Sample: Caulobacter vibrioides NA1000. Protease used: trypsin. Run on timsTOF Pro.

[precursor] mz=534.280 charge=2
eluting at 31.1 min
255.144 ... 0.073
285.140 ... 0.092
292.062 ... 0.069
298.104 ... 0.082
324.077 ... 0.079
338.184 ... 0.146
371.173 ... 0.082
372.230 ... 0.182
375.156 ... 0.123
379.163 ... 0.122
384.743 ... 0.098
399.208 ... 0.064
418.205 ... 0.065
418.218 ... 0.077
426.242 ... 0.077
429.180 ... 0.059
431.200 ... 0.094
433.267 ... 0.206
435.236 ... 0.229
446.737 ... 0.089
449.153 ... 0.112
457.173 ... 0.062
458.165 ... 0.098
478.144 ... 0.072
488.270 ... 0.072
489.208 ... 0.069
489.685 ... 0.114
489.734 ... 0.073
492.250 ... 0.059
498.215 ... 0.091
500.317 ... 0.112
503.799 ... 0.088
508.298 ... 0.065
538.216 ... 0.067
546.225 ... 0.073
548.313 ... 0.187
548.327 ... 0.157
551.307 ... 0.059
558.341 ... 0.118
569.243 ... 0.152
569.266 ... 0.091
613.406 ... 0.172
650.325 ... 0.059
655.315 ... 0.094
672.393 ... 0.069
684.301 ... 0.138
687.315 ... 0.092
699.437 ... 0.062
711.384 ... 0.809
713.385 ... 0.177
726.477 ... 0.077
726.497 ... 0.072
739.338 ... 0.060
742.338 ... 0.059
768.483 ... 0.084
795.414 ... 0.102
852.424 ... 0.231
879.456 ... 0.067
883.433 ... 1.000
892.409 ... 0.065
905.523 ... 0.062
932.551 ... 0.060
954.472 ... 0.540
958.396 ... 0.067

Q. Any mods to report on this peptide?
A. None to report.

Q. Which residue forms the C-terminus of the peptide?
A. Arginine, symbol R.

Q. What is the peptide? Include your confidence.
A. LAGDYLYPR
Estimated probability: 99%

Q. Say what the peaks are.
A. 883.43: y(7) | 711.38: y(5) | 954.47: y(8) | 435.24: y(3) | 255.14: y(2)-NH3

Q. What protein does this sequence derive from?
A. TonB-dependent receptor (CCNA_00615, A0A0H3C5V2), residues 854 to 862.